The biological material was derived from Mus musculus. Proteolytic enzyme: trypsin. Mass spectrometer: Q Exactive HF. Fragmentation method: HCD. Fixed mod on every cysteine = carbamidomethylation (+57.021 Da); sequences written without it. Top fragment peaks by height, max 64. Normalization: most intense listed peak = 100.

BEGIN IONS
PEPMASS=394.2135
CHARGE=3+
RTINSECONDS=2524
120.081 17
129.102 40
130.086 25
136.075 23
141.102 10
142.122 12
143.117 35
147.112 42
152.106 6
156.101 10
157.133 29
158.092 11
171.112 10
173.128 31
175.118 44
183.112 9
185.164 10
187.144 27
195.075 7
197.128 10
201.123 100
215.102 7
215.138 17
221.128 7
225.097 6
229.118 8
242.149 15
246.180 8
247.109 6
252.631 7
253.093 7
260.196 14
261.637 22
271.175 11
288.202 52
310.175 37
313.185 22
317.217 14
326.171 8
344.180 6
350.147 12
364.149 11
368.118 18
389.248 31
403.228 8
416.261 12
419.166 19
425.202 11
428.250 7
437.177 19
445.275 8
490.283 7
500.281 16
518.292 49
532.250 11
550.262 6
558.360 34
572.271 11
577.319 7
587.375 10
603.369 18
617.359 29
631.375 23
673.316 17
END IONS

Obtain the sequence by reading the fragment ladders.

Converting the precursor at m/z 394.2135 (3+) to neutral mass gives 1179.619 Da.

y ladder, starting at 19.018 for water plus a proton, read from the C-terminus:
y1 175.118: +156.100 = R
y2 288.202: +113.084 = L/I
y3 389.248: +101.046 = T
y4 518.292: +129.044 = E
y5 631.375: +113.083 = L/I
Interval from the last y ion to the full peptide (MH+): 549.25 = a gap that this step does not resolve

The b ions, taken from the N-terminus, build up from a proton (1.007):
b ion 350.147: +349.140 = a mass that would fit W + Y
b ion 437.177: +87.030 = S
b ion 550.262: +113.085 = L/I

That gives {349.140}SLLETLR; these steps do not settle the rest. L is written for L/I.

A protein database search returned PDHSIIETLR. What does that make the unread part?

PDH weighs 349.139, for the gap of 349.140.
The whole peptide comes to 1179.625 Da, against 1179.619 measured.

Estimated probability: 0.99
Assignments:
158.092  y1-NH3
175.118  y1
195.075  b2-H2O
271.175  y2-NH3
288.202  y2
326.171  internal IET-H2O
344.180  internal IET
350.147  b3
389.248  y3
419.166  b4-H2O
437.177  b4
500.281  y4-H2O
518.292  y4
532.250  b5-H2O
550.262  b5
631.375  y5